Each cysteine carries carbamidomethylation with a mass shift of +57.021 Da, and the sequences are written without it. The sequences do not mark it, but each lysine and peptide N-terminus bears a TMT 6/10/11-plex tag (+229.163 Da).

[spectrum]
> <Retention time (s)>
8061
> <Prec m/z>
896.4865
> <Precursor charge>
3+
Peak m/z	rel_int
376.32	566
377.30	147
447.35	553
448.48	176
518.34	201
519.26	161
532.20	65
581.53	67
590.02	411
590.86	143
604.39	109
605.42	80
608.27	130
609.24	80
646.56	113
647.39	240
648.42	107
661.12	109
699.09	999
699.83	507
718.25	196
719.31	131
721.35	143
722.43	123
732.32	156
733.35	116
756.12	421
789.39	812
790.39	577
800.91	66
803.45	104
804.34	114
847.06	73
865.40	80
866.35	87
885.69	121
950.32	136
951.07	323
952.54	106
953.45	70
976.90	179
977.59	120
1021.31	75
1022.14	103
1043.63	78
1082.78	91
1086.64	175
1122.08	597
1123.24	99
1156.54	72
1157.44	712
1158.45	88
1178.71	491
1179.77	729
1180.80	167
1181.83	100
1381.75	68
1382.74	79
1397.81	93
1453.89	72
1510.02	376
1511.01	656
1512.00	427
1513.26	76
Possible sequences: {"FGAVGQPPVDQALPESFAEAAK": "confident, 99%"}
Elemental formula: C117[13C]8H193N27[15N]2O36
Monoisotopic mass: 2686.4372 Da
Mass error: +0.2 ppm
Cleavages seen: 12 of 21
Protein match: Nuclear protein localization protein 4 (PAPYR_5351, A0ABQ8UJ45)
Location: 262-283
Species: Paratrimastix pyriformis
Annotation: 699.09 b12 2+, 789.39 b6, 376.32 y1, 447.35 y2, 1178.71 y9, 590.02 y9 2+, 647.39 y4, 518.34 y3, 448.48 y2 iso1, 950.32 y16 2+, 804.34 b14 2+, 646.56 y10 2+, 604.39 b4, 648.42 y4 iso1, 952.54 y7, 803.45 y13 2+, 1082.78 b9, 865.40 y6, 1021.31 b18 2+, 953.45 y7 iso1

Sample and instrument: Species of origin: Paratrimastix pyriformis. Proteins were cut into peptides with trypsin. How were the spectra acquired? On Orbitrap Fusion, using CID. MS2 resolution: low (0.5 m/z tolerance).